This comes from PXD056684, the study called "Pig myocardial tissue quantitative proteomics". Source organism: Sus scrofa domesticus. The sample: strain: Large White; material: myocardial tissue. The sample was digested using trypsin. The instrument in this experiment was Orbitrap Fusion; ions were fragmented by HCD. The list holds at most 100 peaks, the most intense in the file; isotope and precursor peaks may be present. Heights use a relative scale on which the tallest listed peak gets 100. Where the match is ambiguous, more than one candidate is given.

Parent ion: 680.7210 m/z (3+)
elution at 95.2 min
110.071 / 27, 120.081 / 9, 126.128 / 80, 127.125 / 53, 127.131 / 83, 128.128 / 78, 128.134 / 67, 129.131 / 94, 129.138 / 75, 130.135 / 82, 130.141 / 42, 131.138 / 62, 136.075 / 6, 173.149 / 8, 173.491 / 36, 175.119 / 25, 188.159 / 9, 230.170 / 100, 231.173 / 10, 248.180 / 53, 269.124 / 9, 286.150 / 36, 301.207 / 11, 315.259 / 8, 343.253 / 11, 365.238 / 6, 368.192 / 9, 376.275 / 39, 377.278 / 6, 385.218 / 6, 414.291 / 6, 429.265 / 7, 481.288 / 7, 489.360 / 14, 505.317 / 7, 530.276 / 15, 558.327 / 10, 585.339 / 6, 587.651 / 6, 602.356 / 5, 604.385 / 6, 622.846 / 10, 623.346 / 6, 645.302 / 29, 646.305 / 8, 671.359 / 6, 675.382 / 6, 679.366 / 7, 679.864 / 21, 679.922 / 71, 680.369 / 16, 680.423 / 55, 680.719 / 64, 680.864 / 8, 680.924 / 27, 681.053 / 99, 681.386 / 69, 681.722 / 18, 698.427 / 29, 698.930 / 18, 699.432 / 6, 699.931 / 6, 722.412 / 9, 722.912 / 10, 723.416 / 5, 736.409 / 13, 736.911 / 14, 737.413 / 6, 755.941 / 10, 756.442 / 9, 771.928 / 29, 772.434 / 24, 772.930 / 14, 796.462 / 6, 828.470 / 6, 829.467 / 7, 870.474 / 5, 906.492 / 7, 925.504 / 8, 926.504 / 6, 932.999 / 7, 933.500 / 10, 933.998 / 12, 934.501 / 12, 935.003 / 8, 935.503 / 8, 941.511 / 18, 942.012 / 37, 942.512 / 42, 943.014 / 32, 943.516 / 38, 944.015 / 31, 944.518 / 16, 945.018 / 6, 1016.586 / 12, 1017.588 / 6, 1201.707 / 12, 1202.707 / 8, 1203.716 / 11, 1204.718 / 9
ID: [TMT6plex]-ANDDLK[TMT6plex]ENIAIVE[Dehydrated]R (0.90)
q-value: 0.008; Precursor neutral mass: 2039.141 Da; Residues the ladder does not order: N2-D3, L5-K6, N8-I9
Labelled peaks: 230.170 [tag ion]; 681.053 [parent^3 13C]; 129.131 [reporter ion]; 127.131 [reporter ion]; 130.135 [reporter ion]; 126.128 [reporter ion]; 128.128 [reporter ion]; 129.138 [reporter ion]; 681.386 [parent^3 13C2]; 128.134 [reporter ion]; 680.719 [parent^3]; 131.138 [reporter ion]; 127.125 [reporter ion]; 130.141 [reporter ion]; 286.150 [y(2)]; 698.427 [y(10)^2]; 645.302 [b(4)]; 771.928 [b(10)^2]; 175.119 [y(1)]; 772.434 [b(10)^2 13C]; 698.930 [y(10)^2 13C]; 681.722 [parent^3 13C3]; 530.276 [b(3)]; 736.911 [b(9)^2 13C]; 772.930 [b(10)^2 13C2]; 736.409 [b(9)^2]; 301.207 [b(1)]; 755.941 [y(11)^2]; 231.173 [tag ion 13C]; 622.846 [b(7)^2]; 558.327 [b(6)^2]; 756.442 [y(11)^2 13C]; 269.124 [y(2)-NH3]; 368.192 [y(3)-NH3]; 925.504 [y(8)]; 646.305 [b(4) 13C]; 623.346 [b(7)^2 13C]; 737.413 [b(9)^2 13C2]; 926.504 [y(8) 13C]; 796.462 [y(7)]; 385.218 [y(3)]; 699.931 [y(10)^2 13C3]; 699.432 [y(10)^2 13C2]; 671.359 [b(8)-NH3^2]; 828.470 [b(11)^2]; 870.474 [y(13)^2]